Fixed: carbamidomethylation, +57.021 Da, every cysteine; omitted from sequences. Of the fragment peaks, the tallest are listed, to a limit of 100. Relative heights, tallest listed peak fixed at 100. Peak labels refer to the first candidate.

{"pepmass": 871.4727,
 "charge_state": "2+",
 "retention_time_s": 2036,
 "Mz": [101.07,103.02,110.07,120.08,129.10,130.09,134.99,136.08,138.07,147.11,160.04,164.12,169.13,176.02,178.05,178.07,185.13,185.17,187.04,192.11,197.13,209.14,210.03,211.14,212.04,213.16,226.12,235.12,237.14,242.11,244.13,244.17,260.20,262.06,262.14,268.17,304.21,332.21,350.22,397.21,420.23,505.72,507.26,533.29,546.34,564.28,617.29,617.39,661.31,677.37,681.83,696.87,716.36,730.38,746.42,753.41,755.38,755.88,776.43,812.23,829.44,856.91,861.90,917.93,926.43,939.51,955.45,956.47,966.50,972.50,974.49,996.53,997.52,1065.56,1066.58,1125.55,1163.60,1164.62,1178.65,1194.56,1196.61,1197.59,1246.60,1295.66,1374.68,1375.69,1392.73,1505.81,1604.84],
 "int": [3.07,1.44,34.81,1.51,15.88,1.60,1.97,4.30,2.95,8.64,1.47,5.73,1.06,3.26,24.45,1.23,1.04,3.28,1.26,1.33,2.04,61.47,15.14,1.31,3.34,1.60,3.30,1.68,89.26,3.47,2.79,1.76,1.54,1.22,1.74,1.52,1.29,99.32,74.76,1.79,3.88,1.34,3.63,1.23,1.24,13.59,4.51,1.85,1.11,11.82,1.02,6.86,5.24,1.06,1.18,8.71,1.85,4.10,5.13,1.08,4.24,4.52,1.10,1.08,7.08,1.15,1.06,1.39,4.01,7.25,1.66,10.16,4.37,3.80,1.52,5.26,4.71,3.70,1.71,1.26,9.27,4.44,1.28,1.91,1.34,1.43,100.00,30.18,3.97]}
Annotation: 110.07 [immonium H], 129.10 [y1-H2O], 130.09 [y1-NH3], 136.08 [immonium Y], 147.11 [y1], 169.13 [int PV-CO], 185.17 [int VI-CO], 197.13 [int PV], 209.14 [a2], 211.14 [int IP], 213.16 [int VI], 237.14 [b2], 260.20 [y2], 268.17 [int PVA], 332.21 [b3-H2O], 350.22 [b3], 397.21 [int PVAE], 420.23 [y3], 507.26 [y4], 533.29 [b10++], 546.34 [b5], 564.28 [y5], 617.29 [int PVAEGY], 617.39 [b6], 677.37 [y6], 696.87 [y13++], 746.42 [b7], 753.41 [y14++], 776.43 [y7], 939.51 [y8], 966.50 [b9], 996.53 [y9], 1065.56 [b10], 1125.55 [y10], 1178.65 [b11], 1196.61 [y11], 1295.66 [y12], 1375.69 [y13-NH3], 1392.73 [y13], 1505.81 [y14], 1604.84 [y15]
Proposed peptide: HVIPVAEGYVIGSCIK
P(correct): 99%
Modifications: only the fixed ones
Precursor mass error: +4.3 ppm
Matched intensity: 80%
Backbone bonds with an ion: 15 of 15
Observed mass: 1740.931 Da
Order not fixed by the main ion series: none

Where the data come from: The sample was obtained from Homo sapiens. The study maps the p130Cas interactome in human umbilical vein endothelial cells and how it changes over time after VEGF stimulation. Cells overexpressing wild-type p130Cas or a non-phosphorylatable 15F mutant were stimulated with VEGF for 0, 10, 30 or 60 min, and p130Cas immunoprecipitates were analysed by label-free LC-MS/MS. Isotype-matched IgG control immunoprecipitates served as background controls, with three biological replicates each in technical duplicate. The sample: strain: HUVEC; material: endothelial cell lysate immunoprecipitate; treatment: VEGF; time: 30 min; extract: control IP (mouse IgG); method: nanoLC-MS/MS Q Exactive, label-free DDA. Fragmentation was carried out by HCD.